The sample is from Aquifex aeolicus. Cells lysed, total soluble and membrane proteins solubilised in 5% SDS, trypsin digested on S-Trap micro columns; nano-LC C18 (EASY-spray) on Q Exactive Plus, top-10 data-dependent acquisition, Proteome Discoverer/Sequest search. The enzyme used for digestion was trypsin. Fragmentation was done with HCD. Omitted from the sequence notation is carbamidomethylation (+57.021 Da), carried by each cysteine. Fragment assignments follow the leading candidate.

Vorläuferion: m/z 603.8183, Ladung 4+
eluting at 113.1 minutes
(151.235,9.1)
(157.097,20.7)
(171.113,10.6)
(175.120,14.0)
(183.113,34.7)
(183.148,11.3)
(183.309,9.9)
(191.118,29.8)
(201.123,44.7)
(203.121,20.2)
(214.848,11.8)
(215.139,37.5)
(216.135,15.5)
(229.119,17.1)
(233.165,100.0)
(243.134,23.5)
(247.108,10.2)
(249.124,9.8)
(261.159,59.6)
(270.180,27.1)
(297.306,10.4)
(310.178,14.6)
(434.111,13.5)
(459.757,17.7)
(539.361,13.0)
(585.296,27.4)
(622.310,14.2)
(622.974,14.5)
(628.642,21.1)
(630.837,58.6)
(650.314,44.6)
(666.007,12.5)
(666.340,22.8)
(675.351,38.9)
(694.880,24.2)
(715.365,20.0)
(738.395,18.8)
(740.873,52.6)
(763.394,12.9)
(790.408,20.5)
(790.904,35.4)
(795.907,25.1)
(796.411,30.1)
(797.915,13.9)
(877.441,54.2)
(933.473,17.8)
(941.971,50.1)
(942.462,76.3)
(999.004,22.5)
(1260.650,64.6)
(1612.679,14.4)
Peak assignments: 157.097: b2; 175.120: y1; 270.180: b3; 459.757: y7++; 585.296: y15+++; 622.310: y11-NH3++; 630.837: y11++; 666.007: y17+++; 666.340: y17+++ 13C; 675.351: y5-H2O; 694.880: y12++; 738.395: y13++; 795.907: y14++; 796.411: b15++; 877.441: y15++; 941.971: y16++; 1260.650: y11
Plausible peptides:
1. GVLFIEYDSKPGSTPKEEFIR | 0.99
Calculated monoisotopic mass: 2411.2373 Da | Precursor mass error: +2.8 ppm | Cleavages seen: 12 of 20 | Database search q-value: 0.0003 | Organism: Aquifex aeolicus | Neutral mass: 2411.244 Da | Order not fixed by the main ion series: G1-V2, P11-T14, K16-I20